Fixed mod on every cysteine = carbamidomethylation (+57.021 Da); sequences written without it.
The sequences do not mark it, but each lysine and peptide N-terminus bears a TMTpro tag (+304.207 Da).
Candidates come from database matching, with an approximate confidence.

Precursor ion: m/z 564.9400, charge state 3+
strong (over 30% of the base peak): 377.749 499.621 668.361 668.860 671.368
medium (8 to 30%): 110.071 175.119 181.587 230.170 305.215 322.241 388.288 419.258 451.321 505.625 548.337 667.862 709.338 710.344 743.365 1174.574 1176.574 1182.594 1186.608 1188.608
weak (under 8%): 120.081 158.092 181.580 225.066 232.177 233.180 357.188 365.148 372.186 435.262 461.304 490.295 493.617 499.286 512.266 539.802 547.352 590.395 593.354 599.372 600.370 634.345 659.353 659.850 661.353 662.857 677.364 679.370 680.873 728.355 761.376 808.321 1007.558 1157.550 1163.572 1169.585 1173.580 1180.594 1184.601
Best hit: NAS[Phospho]S[Phospho]DFKR (confidence 90%)
Molecular formula: C54[13C]14H113N15[15N]4O26P2; Mass error: +3.0 ppm; Bond coverage: 5 of 7; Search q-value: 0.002; Protein: Serine/arginine-rich splicing factor 4 (PF3D7_1022400, Q8IJI0); Taxon: Plasmodium falciparum; Precursor neutral mass: 1691.798 Da; Stretches of unproven order: F6-K7
Fragment ions: y1 175.119; y3(2+) 377.749; y4(2+) 435.262; b1 419.258; b2 490.295; y1-17 158.092; y2-17 590.395; y7-98 1176.574; imm. F 120.081; cleaved tag 305.215

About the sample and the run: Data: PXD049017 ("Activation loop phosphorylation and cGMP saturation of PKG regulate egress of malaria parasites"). The sample was sourced from Plasmodium falciparum 3D7. Experimental condition: strain: 3D7; material: schizonts; treatment: compound 2 for 2 h then washout for 15 min; extract: phosphopeptides (SMOAC TiO2 and Fe-NTA), high pH reversed-phase fraction; tmt mix: PKG-GFP control, pkg T695A and pkg T695E lines (rapamycin treated), 3 biological x 2 technical replicates; fraction: 4. Protease for the digest: trypsin. The fragmentation method was HCD, and the measurements were made on Orbitrap Eclipse.